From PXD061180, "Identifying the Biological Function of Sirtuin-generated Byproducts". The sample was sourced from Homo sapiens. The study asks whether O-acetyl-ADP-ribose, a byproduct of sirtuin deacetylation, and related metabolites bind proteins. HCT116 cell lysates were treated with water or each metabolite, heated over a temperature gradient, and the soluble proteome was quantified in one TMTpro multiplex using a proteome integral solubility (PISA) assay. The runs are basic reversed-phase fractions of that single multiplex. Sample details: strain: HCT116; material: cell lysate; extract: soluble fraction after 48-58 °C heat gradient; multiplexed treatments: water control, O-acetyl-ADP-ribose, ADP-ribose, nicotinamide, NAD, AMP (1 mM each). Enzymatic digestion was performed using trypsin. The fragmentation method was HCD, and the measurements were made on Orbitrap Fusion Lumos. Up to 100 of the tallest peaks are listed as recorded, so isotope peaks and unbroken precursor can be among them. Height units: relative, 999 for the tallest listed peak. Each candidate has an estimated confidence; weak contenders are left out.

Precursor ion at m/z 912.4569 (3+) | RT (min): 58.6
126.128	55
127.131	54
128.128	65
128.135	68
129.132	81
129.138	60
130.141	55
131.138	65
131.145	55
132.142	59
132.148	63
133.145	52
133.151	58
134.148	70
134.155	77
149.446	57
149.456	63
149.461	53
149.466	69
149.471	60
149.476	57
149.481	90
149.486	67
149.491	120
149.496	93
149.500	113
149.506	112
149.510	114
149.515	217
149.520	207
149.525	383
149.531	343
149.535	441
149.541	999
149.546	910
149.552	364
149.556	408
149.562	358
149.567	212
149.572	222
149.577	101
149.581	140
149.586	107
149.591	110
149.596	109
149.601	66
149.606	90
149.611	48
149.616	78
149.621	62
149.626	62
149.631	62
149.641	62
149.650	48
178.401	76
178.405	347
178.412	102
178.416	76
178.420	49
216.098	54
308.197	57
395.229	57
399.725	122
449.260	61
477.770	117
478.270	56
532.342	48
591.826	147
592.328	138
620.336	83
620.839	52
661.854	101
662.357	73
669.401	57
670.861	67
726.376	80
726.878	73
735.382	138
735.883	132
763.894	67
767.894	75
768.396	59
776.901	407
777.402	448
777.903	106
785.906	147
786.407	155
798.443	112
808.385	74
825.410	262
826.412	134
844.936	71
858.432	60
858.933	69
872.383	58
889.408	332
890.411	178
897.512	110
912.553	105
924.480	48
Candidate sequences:
1. [TMTpro]-QVHEVGLDGTETYLPPLSM[Oxidation]SQN [98%]
Modified residues: a TMTpro tag on the N-terminus and oxidation on M19
Intensity explained: 38%
Bonds covered: 11 of 21
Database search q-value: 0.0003
Protein: Mediator of RNA polymerase II transcription subunit 17 (MED17, Q9NVC6)
Protein's organism: Homo sapiens
Measured neutral mass: 2734.349 Da
Peptide ends: one end was not made by the enzyme
Order not shown by the fragments: Q1-V2, L7-D8, Y13-L14, P15-N22
Explained peaks: 126.13 reporter; 127.13 reporter; 128.13 reporter; 128.14 reporter; 129.13 reporter; 129.14 reporter; 130.14 reporter; 131.14 reporter; 131.15 reporter; 132.14 reporter; 132.15 reporter; 133.15 reporter; 133.15 reporter; 134.15 reporter; 134.16 reporter; 308.20 LPP internal; 395.23 PPLS internal; 399.73 b4(2+); 449.26 b5(2+); 477.77 b6(2+); 478.27 b6(2+) M+1; 532.34 b2; 591.83 b8(2+); 592.33 b8(2+) M+1; 620.34 b9(2+); 620.84 b9(2+) M+1; 661.85 b10-H2O(2+); 662.36 b10-H2O(2+) M+1; 669.40 b3; 670.86 b10(2+); 726.38 b11-H2O(2+); 726.88 b11-H2O(2+) M+1; 735.38 b11(2+); 735.88 b11(2+) M+1; 776.90 b12-H2O(2+); 777.40 b12-H2O(2+) M+1; 777.90 b12-H2O(2+) M+2; 785.91 b12(2+); 786.41 b12(2+) M+1; 798.44 b4; 825.41 y8-CH4SO; 826.41 y8-CH4SO M+1; 858.43 b13-H2O(2+); 858.93 b13-H2O(2+) M+1; 872.38 y8-NH3; 889.41 y8; 890.41 y8 M+1; 897.51 b5